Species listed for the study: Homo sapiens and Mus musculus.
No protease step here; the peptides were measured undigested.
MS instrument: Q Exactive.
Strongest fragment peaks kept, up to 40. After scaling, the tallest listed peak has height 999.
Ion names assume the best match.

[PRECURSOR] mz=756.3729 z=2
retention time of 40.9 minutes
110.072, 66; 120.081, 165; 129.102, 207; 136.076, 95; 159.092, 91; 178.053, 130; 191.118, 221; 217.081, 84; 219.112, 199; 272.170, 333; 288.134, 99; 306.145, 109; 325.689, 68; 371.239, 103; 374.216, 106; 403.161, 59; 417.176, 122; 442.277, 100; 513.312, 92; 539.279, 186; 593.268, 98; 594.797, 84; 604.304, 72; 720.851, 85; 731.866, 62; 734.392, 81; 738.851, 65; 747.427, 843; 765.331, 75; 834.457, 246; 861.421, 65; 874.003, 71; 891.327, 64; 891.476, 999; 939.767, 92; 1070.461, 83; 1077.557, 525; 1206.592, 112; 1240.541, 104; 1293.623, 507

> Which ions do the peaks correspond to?
272.170 y(2) +PR, 371.239 y(3) +V, 442.277 y(4) +A, 513.312 y(5) +A, 747.427 y(7) +PH, 374.216 y(7)²⁺, 834.457 y(8) +S, 891.476 y(9) +G, 1077.557 y(10) +W, 539.279 y(10)²⁺, 1206.592 y(11) +E, 1293.623 y(12) +S, 720.851 y(13)²⁺ +F, 219.112 b(2) +AF, 306.145 b(3) +S, 1070.461 b(10), 594.797 y(11)-H2O²⁺, 288.134 b(3)-H2O, 417.176 b(4)-H2O, 191.118 a(2), 217.081 int SE, 403.161 int SEW, 110.072 imm H, 120.081 imm F, 159.092 imm W

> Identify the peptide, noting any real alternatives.
1. AFSEWGSPHAAVPR, probability 99%

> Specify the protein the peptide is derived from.
Pancreatic polypeptide prohormone (PPY, P01298, Homo sapiens), residues 75 to 88.

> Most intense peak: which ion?
m/z 891.476 is assigned as y(9), that is, the last 9 residues (GSPHAAVPR), charge 1+.

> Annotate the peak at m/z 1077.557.
The peak at m/z 1077.557 is assigned to y(10), which represents the last 10 residues (WGSPHAAVPR), charge 1+.